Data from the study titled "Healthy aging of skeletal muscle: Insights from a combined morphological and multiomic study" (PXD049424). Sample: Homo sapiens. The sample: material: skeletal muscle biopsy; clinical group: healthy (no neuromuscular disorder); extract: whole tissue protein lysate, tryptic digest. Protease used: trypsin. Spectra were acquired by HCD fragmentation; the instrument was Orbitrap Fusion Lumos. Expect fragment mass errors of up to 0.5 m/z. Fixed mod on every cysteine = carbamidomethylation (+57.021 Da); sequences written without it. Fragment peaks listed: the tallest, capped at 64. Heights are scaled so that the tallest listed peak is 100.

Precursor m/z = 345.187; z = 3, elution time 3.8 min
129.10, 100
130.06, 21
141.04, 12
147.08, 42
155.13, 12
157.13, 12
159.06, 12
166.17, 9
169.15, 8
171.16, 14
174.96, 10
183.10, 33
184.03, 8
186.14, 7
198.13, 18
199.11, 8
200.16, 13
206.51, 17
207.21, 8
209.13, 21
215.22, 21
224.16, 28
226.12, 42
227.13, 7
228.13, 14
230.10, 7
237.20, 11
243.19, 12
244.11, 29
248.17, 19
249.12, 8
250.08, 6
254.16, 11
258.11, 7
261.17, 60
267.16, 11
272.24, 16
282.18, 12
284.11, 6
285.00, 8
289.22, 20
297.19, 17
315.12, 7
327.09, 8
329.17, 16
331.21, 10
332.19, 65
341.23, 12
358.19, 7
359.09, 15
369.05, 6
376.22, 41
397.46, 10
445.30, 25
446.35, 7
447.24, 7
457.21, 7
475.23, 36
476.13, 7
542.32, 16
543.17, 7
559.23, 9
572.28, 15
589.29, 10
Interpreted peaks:
  147.08 y1 +K
  261.17 y2 +N
  332.19 y3 +A
  445.30 y4 +L
  289.22 b2 +KC
  376.22 b3 +S
  475.23 b4 +V
  589.29 b5 +N
  129.10 y1-H2O
  243.19 y2-H2O
  244.11 y2-NH3
  358.19 b3-H2O
  457.21 b4-H2O
  446.35 y4 isotope
  476.13 b4 isotope
What it could be: {"KCSVNLANK": 0.99}
Mods: only the fixed ones; Cleavages seen: 7 of 8; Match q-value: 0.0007; Precursor neutral mass: 1032.539 Da